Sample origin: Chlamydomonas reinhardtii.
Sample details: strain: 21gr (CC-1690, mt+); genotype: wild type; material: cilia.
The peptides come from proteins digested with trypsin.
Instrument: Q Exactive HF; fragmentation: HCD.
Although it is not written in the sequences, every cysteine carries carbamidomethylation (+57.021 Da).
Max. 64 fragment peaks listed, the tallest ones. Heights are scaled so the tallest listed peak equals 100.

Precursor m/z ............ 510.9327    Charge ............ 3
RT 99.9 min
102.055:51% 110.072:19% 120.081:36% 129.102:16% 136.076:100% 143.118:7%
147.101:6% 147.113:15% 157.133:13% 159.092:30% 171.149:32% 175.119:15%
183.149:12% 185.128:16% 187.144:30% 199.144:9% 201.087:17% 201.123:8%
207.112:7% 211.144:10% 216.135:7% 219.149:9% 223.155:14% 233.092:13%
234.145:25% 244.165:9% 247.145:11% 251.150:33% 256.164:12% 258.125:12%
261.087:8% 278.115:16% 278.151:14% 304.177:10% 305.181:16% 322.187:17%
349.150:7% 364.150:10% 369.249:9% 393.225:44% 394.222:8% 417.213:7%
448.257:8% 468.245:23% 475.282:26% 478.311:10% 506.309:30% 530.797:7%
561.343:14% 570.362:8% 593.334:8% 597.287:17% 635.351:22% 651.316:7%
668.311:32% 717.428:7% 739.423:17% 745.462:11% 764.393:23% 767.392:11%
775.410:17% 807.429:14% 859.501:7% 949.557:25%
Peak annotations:
102.055,immonium E
110.072,immonium H
129.102,y(1)-H2O
136.076,immonium Y
147.113,y(1)
216.135,y(2)-H2O
223.155,a(2)
234.145,y(2)
251.150,b(2)
256.164,internal LAA
304.177,b(3)-H2O
305.181,y(3)
322.187,b(3)
364.150,internal AEY
369.249,internal LAAI
393.225,b(4)
468.245,y(4)
478.311,a(5)
506.309,b(5)
597.287,y(5)
635.351,b(6)
764.393,b(7)
767.392,y(7)
ID: HLAAIEEVAEYASK (99%)
Matched intensity: 48%
Measured neutral mass: 1529.776 Da
Order not shown by the fragments: H1-L2, V8-A9